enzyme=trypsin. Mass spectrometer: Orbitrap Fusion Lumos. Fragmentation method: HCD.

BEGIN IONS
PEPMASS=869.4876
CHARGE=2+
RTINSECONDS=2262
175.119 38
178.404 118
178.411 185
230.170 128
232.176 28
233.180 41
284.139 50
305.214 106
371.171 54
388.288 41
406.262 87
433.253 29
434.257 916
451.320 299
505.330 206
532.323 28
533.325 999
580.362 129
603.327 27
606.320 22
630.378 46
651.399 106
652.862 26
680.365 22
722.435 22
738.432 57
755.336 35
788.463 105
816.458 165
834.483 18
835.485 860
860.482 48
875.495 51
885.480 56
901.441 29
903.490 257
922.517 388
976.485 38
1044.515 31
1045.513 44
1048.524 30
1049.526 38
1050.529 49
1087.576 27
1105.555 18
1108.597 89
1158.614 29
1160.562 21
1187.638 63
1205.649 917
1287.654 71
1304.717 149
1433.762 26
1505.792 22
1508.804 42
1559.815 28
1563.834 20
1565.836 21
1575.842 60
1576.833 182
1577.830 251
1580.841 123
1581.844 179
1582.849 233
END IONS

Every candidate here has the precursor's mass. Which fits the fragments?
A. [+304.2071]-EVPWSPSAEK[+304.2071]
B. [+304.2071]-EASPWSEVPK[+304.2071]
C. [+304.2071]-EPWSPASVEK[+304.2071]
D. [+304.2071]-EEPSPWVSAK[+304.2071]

A. How many b and y ions does each candidate match? 19 for A, 5 for B, 7 for C and 5 for D.

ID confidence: secure, 99%
Ions assigned: 284.139 int(PW) | 305.214 tag ion | 371.171 int(PWS) | 406.262 a1 | 434.257 b1 | 451.320 y1 | 505.330 a2 | 533.325 b2 | 580.362 y2 | 603.327 y8(2+) | 630.378 b3 | 651.399 y3 | 652.862 y9(2+) | 738.432 y4 | 788.463 a4 | 816.458 b4 | 835.485 y5 | 860.482 precursor-H2O(2+) | 875.495 a5 | 885.480 b5-H2O | 903.490 b5 | 922.517 y6 | 1087.576 b7 | 1108.597 y7 | 1158.614 b8 | 1187.638 y8-H2O | 1205.649 y8 | 1287.654 b9 | 1304.717 y9